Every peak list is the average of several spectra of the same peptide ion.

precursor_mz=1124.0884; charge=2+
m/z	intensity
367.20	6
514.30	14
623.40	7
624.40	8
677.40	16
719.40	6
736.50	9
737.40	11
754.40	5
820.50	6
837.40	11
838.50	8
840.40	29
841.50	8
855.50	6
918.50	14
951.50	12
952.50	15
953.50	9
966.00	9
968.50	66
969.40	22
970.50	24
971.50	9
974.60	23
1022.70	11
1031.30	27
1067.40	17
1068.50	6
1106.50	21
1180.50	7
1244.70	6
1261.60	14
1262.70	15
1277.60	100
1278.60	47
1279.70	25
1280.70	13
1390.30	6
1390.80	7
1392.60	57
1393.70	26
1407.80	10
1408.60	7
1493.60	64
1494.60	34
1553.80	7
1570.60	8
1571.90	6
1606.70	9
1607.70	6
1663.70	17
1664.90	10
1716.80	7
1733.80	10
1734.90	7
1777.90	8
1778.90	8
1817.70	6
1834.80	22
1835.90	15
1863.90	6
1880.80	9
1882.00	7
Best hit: SVLIGNGLTDPLVQYYFYGK - almost certain
Modifications: none
Chemical formula: C107H159N23O30
Intensity explained: 84%
Bonds covered: 14 of 19
Species: Schizosaccharomyces pombe
Order not fixed by the main ion series: S1-V2, P11-V13, Y18-K20
Explained peaks:
  367.20 y3
  514.30 y4
  623.40 b7-H2O
  624.40 b7-NH3
  677.40 y5
  736.50 b8-H2O
  737.40 b8-NH3
  754.40 b8
  837.40 b9-H2O
  840.40 y6
  841.50 y6+i
  855.50 b9
  951.50 y7-NH3
  952.50 b10-H2O
  968.50 y7
  969.40 y7+i
  970.50 b10
  971.50 b10+i
  974.60 y17²⁺
  1031.30 y18²⁺
  1067.40 y8 or b11
  1261.60 b13-H2O
  1262.70 b13-NH3
  1277.60 y10
  1278.60 y10+i
  1390.80 b14-NH3
  1392.60 y11
  1393.70 y11+i
  1407.80 b14
  1493.60 y12
  1494.60 y12+i
  1553.80 b15-NH3
  1570.60 b15
  1606.70 y13
  1607.70 y13+i
  1663.70 y14
  1716.80 b16-NH3
  1733.80 b16
  1734.90 b16+i
  1777.90 y15
  1778.90 y15+i
  1817.70 y16-NH3
  1834.80 y16
  1835.90 y16+i
  1863.90 b17-NH3
  1880.80 b17
  1882.00 b17+i

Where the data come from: Sampled organism(s): Schizosaccharomyces pombe. The method of fragmentation was CID. Low-resolution MS/MS; allow 0.5 m/z on fragment masses.